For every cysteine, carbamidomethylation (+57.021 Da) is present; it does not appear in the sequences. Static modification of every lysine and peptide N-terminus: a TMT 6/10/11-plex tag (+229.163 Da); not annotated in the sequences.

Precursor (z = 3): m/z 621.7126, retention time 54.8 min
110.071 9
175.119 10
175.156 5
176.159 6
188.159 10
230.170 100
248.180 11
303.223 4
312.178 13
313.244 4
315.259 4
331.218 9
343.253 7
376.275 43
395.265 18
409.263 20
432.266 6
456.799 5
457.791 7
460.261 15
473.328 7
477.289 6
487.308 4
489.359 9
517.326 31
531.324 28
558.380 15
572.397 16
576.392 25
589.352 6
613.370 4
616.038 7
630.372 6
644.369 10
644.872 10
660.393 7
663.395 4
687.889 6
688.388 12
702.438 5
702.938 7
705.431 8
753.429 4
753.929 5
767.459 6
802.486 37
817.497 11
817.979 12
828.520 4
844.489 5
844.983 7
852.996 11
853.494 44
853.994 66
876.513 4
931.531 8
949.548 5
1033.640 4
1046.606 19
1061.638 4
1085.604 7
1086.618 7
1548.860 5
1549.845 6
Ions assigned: 376.28 [y1 +K]; 489.36 [y2 +L]; 576.39 [y3 +S]; 705.43 [y4 +E]; 802.49 [y5 +P]; 949.55 [y6 +F]; 1046.61 [y7 +P]; 702.44 [y8^2 +K]; 331.22 [b1 +T]; 460.26 [b2 +E]; 409.26 [b3^2 +K]; 457.79 [b4^2 +P]; 1061.64 [b5 +F]; 531.32 [b5^2]; 644.37 [b7^2 +PE]; 687.89 [b8^2 +S]; 558.38 [y3-H2O]; 303.22 [a1]; 432.27 [a2]; 1033.64 [a5]; 616.04 [prec-NH3^3]; 230.17 [cleaved tag]; 644.87 [b7^2 13C]; 702.94 [y8^2 13C]
Peptide call: TEKPFPESLK
Conf.: 99%
Calculated monoisotopic mass: 1862.1122 Da
Precursor mass error: +2.0 ppm
Intensity explained: 49%
Bond coverage: 9 of 9
Protein: Histone-lysine N-methyltransferase NSD2 (Nsd2, Q8BVE8)
Residues: 1338-1347
Organism: Mus musculus

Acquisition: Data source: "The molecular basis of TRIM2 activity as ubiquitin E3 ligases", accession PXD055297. Species listed for the study: Homo sapiens and Mus musculus. Enzymatic digestion was performed using trypsin. Fragmentation | HCD.